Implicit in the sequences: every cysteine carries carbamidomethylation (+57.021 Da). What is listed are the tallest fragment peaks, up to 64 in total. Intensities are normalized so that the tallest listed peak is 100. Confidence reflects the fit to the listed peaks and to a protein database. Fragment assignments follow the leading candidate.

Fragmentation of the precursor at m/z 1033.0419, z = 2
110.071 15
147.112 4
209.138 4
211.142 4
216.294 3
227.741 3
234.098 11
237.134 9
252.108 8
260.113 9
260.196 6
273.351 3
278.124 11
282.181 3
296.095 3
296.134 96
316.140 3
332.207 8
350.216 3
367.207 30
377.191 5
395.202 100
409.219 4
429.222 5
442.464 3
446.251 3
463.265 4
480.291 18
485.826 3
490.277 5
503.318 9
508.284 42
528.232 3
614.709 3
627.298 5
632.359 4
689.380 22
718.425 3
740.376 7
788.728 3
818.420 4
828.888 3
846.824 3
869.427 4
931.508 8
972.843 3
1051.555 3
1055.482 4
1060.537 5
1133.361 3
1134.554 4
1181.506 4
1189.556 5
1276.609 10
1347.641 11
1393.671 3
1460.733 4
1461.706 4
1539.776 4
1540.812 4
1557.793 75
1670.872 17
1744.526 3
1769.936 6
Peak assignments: y1 +K at 147.112, y2 +L at 260.196, y5 +GSV at 503.318, y6 +E at 632.359, y7 +G at 689.380, y8 +E at 818.420, y9 +L at 931.508, y10 +E at 1060.537, y12 +SE at 1276.609, y13 +A at 1347.641, y14 +I at 1460.733, y15 +P at 1557.793, y16 +L at 1670.872, y17 +V at 1769.936, b3 +GTH at 296.134, b4 +V at 395.202, b5 +L at 508.284, b7 +PI at 718.425, y15-H2O at 1539.776, b3-H2O at 278.124, b4-H2O at 377.191, b5-H2O at 490.277, a4 at 367.207, a5 at 480.291, int HV-CO at 209.138, int LP at 211.142, int HV at 237.134, int PIA at 282.181, int HVL at 350.216, int PIASEE at 627.298, imm H at 110.071
First choice: GTHVLPIASEELEGEGSVLK - 99%
Modifications: none
Chemical formula: C90H149N23O32
Precursor mass error: -2.3 ppm

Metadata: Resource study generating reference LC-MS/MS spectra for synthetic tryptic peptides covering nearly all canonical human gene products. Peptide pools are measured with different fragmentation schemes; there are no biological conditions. Conditions of this sample: run type: standard. The fragments were produced by HCD. Material: synthetic peptides.